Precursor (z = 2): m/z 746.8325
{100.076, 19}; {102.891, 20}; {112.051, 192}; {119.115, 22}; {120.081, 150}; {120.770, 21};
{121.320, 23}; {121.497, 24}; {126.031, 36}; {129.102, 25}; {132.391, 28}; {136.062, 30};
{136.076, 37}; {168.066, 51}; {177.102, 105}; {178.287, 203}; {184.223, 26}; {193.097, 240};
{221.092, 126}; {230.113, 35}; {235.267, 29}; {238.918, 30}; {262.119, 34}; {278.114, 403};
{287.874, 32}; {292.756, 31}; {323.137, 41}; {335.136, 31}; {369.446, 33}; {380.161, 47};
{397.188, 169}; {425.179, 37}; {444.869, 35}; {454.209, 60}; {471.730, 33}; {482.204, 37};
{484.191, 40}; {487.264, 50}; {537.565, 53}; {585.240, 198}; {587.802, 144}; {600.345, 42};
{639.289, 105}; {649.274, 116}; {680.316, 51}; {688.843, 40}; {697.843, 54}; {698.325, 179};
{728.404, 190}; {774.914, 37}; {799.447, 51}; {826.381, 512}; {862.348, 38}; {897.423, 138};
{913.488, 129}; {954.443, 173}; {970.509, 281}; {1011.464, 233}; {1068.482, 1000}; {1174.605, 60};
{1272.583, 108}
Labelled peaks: y3 at 484.191 | y4 at 585.240 | y5 at 698.325 | y7 at 826.381 | y8 at 897.423 | y9 at 954.443 | y10 at 1011.464 | y11 at 1068.482 | y13 at 1272.583 | b2 at 221.092 | b3 at 278.114 | b4 at 425.179 | b5 at 482.204 | y2-H3PO4 at 230.113 | y4-H3PO4 at 487.264 | y5-H3PO4 at 600.345 | y5-H2O at 680.316 | y7-H3PO4 at 728.404 | y8-H3PO4 at 799.447 | y10-H3PO4 at 913.488 | y11-H3PO4 at 970.509 | y13-H3PO4 at 1174.605 | y13-H3PO4++ at 587.802 | b8-H2O at 649.274 | a2 at 193.097 | a4 at 397.188 | a5 at 454.209 | p-H3PO4++ at 697.843 | GFG internal at 262.119 | Imm-F at 120.081 | Imm-Y at 136.076
Peptide: GYGFGGGAGALTRT(ph)Q
Assignment confidence: fairly high, 95%
Modified residues: phosphorylation on T14
Error: -0.2 ppm
Intensity explained: 78%
Measured neutral mass: 1491.650 Da
Order taken from the database: G1-Y2, G9-A10, R13-Q15

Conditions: Sample source (organism): Exaiptasia diaphana. Conditions of this sample: material: whole anemones; extract: TiO2 phosphopeptide enrichment after high pH fractionation. The proteins had been digested by trypsin. These are deconvoluted peaks, so an ion of higher charge, the precursor included, can appear at its 1+ m/z.